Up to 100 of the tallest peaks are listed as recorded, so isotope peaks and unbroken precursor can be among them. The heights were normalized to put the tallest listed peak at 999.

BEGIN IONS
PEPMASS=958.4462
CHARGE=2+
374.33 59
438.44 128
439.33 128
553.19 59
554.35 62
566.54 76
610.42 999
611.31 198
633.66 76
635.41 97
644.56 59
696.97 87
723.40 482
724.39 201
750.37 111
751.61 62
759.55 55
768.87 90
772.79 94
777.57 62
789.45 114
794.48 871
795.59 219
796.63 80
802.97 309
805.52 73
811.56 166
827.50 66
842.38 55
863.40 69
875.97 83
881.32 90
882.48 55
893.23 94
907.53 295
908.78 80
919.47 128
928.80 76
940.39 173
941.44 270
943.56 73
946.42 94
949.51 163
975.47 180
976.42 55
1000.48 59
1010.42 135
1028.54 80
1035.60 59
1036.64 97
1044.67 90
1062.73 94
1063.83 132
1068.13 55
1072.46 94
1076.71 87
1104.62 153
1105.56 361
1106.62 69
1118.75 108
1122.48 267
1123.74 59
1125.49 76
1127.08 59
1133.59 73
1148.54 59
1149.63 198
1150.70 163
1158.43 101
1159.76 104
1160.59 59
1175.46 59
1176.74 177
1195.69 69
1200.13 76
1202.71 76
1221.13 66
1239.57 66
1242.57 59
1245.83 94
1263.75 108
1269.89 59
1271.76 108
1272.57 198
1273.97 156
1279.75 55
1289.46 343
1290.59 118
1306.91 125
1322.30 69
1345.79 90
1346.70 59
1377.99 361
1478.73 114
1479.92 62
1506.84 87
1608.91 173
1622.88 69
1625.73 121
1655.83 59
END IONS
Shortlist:
- FFDENNNQIALGDFGSK - secure
Formula: C85H122N22O29
Mass error: +1.6 ppm
Share of listed intensity explained: 43%
Order not shown by the fragments: E4-N5, G15-K17
Peak labels: 553.19 = y5 | 610.42 = y6 | 611.31 = y6 isotope | 635.41 = b5-H2O | 723.40 = y7 | 724.39 = y7 isotope | 750.37 = b6-NH3 | 794.48 = y8 | 795.59 = y8 isotope | 811.56 = y15++ | 863.40 = b7-H2O | 881.32 = b7 | 882.48 = b7 isotope | 907.53 = y9 | 949.51 = prec-H2O++ | 1035.60 = y10 | 1105.56 = b9-NH3 | 1106.62 = b9-NH3 isotope | 1122.48 = b9 | 1149.63 = y11 | 1150.70 = y11 isotope | 1175.46 = b10-H2O | 1263.75 = y12 | 1478.73 = b13 | 1479.92 = b13 isotope | 1506.84 = y14 | 1625.73 = b14

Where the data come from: The study covers Bathymodiolus thermophilus and Bathymodiolus azoricus. Sample conditions: material: gill tissue. Enzymatic digestion was performed using trypsin. Fragment m/z values are accurate only to about 0.5.